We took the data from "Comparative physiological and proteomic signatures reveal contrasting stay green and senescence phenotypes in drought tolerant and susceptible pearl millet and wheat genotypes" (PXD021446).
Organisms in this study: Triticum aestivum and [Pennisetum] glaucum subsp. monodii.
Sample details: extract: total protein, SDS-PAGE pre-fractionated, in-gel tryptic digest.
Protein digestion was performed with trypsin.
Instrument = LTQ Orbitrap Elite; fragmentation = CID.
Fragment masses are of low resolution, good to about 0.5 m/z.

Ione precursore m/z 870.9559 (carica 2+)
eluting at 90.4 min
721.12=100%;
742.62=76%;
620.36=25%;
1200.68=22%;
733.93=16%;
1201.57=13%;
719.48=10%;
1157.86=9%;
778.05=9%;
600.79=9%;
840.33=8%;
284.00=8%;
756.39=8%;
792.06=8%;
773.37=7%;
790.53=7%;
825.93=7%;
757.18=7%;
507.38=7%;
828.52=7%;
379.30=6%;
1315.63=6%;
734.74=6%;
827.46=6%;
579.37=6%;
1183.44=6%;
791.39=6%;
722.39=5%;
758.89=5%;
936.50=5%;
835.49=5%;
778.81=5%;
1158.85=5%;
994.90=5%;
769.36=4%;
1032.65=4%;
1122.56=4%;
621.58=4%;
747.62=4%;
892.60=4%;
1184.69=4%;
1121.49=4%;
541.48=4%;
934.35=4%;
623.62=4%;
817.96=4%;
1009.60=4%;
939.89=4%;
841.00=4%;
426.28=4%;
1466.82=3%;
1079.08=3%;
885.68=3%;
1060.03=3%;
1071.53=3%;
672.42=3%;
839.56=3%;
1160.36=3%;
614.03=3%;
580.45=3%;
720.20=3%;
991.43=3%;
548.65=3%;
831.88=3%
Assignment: DAAPADPAK(carb)AAVLQGFR
Match confidence: highly likely
Modifications: carbamylation on K9
Formula: C76H121N23O24
Monoisotopic mass: 1739.8955 Da
Explained intensity: 36%
Observed mass: 1739.897 Da
Residues the ladder does not order: D1-A2, P4-A5, P7-A8, K9-A10, G15-R17
Peaks accounted for:
- 379.30: y3
- 426.28: b5
- 507.38: y4
- 600.79: y11²⁺
- 620.36: y5 or b7-H2O
- 719.48: y6
- 742.62: y14²⁺
- 778.05: y15²⁺
- 790.53: y7
- 1032.65: y9
- 1121.49: b12
- 1200.68: y11
- 1201.57: y11+i
- 1466.82: y14-NH3